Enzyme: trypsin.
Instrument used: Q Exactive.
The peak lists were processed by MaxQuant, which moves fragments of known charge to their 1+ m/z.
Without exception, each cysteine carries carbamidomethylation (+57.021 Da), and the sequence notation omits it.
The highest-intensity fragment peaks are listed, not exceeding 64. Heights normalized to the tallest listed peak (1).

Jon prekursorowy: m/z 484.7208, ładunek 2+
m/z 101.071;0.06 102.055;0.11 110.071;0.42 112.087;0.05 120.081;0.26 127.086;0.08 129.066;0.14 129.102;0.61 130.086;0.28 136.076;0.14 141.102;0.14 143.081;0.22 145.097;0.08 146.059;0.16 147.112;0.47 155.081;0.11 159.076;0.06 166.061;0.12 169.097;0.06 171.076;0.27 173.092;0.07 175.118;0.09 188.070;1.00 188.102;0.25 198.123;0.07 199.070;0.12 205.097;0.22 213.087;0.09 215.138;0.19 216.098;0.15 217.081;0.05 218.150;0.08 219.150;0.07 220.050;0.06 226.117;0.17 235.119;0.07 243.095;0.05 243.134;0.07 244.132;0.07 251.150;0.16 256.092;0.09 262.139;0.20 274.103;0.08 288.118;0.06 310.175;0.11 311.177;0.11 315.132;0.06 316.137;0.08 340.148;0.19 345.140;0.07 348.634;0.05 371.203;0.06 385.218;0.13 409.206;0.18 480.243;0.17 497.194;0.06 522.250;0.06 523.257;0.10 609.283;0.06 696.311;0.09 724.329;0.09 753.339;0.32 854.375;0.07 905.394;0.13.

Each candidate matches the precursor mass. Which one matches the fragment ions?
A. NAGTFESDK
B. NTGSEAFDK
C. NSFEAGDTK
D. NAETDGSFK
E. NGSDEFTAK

Answer B: NTGSEAFDK.

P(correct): 0.99
Annotation:
  102.055 immonium E
  120.081 immonium F
  129.102 y1-H2O
  130.086 y1-NH3
  147.112 y1
  188.102 a2
  199.070 b2-NH3
  216.098 b2
  244.132 y2-H2O
  256.092 b3-NH3
  262.139 y2
  274.103 int(GSE)
  288.118 int(SEA)
  340.148 y6-NH3^2+
  345.140 int(GSEA)
  409.206 y3
  480.243 y4
  609.283 y5
  696.311 y6
  753.339 y7
  854.375 y8